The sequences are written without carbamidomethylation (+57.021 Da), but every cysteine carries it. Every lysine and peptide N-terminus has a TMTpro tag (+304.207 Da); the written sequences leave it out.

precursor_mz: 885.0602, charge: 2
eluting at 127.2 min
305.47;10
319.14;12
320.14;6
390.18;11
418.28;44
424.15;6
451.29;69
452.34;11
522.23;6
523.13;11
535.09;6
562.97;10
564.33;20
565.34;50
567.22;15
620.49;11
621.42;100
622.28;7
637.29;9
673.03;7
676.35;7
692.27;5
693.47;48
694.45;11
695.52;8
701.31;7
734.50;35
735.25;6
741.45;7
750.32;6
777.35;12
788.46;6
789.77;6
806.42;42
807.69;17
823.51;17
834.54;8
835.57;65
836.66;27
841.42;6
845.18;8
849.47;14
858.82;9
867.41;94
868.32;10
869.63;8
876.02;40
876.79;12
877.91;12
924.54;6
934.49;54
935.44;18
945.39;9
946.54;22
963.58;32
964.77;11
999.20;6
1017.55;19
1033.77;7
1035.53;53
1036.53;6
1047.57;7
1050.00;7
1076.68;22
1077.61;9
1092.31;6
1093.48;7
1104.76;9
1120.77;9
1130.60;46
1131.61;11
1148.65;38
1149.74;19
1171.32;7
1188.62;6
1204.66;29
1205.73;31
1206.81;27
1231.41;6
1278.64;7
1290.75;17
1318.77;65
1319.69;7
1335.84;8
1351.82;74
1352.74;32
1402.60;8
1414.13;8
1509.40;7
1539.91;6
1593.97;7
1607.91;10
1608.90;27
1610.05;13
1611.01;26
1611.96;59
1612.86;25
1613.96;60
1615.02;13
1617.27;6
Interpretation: LFQLQTLGLK (0.99)
Mods: only the fixed ones
Intensity explained: 59%
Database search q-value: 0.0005
Ion assignments:
ion	m/z
y3	621.42
y9	1351.82
y1	451.29
b9	1318.77
y5	835.57
b5	934.49
b6	1035.53
b2	565.34
b3	693.47
b1	418.28
b4	806.42
precursor-H2O++	876.02
b7	1148.65
y4	734.50
y9 13C	1352.74
y6	963.58
b8	1205.73
y8	1204.66
b8 13C	1206.81
y5 13C	836.66
y7	1076.68
y6-NH3	946.54
y2	564.33
b7 13C	1149.74
b6-H2O	1017.55
b5 13C	935.44
a9	1290.75
b3 13C	694.45
y1 13C	452.34
y6 13C	964.77
a1	390.18
y7 13C	1077.61
y3 13C	622.28
b9 13C	1319.69
b8-NH3	1188.62
b4-H2O	788.46
b6 13C	1036.53

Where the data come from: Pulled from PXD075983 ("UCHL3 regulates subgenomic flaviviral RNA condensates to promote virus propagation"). The sample was taken from Homo sapiens. Sample conditions: strain: HEK293; material: streptavidin pulldown of cell lysate; extract: biotinylated proteins (BASU proximity labelling, streptavidin enrichment); mixed conditions: ZIKV sfRNA-BoxB or control RNA motif, Zika virus or mock infection. The proteins had been digested by trypsin. Fragmentation was carried out by CID, with Q Exactive HF as the instrument. Low-resolution MS/MS; allow 0.5 m/z on fragment masses.